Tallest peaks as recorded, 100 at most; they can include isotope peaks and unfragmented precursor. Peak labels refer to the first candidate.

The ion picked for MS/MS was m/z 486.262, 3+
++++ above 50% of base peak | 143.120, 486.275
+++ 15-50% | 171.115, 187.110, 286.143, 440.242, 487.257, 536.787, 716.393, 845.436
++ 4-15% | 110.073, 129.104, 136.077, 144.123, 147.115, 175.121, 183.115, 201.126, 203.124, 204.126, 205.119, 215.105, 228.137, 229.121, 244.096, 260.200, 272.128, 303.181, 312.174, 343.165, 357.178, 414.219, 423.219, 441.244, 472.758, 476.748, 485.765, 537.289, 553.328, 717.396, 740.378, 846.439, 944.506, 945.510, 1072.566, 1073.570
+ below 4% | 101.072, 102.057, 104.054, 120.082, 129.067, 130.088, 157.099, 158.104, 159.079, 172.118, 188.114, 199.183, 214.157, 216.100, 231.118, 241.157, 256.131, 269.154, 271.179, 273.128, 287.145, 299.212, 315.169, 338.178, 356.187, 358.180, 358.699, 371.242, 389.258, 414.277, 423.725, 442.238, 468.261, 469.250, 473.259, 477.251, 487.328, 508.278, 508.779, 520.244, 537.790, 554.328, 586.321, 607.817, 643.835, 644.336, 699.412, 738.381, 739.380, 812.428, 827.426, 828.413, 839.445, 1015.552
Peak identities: 175.121 [y1], 303.181 [y2], 440.242 [y3], 553.328 [y4], 716.393 [y5], 358.699 [y5²⁺], 845.436 [y6], 423.219 [y6²⁺], 944.506 [y7], 472.758 [y7²⁺], 1015.552 [y8], 508.278 [y8²⁺], 1072.566 [y9], 536.787 [y9²⁺], 586.321 [y10²⁺], 643.835 [y11²⁺], 171.115 [b2], 286.143 [b3], 442.238 [b5], 827.426 [y6-H2O], 828.413 [y6-NH3], 414.219 [y6-H2O²⁺], 143.120 [a2], 129.067 [internal-GA], 129.104 [internal-VG-CO], 157.099 [internal-VG], 187.110 [internal-DV-CO], 201.126 [internal-LD-CO], 215.105 [internal-DV], 228.137 [internal-VGA], 229.121 [internal-LD], 272.128 [internal-DVG], 343.165 [internal-DVGA], 101.072 [imm Q], 102.057 [imm E], 110.073 [imm H], 136.077 [imm Y], 144.123 [a2 13C], 172.118 [b2 13C], 188.114 [internal-DV-CO 13C], 287.145 [b3 13C], 423.725 [y6²⁺ 13C], 441.244 [y3 13C], 473.259 [y7²⁺ 13C], 508.779 [y8²⁺ 13C], 537.289 [y9²⁺ 13C], 537.790 [y9²⁺ 13C2], 554.328 [y4 13C], 644.336 [y11²⁺ 13C], 717.396 [y5 13C], 846.439 [y6 13C], 945.510 [y7 13C], 1073.570 [y9 13C]
Best candidate: GLDVGAVEYIHQR [99%]
Modified residues: none
Molecular formula: C64H101N19O20
Calculated monoisotopic mass: 1455.7470 Da
Bond coverage: 11 of 12
Precursor neutral mass: 1455.764 Da
Order taken from the database: G1-L2

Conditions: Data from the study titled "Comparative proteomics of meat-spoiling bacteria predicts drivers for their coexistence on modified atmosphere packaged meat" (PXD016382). Conditions of this sample: material: bacterial cells; medium: meat simulation medium; time: exponential growth phase. Protease used: trypsin. Spectra were recorded on Q Exactive HF-X using HCD fragmentation.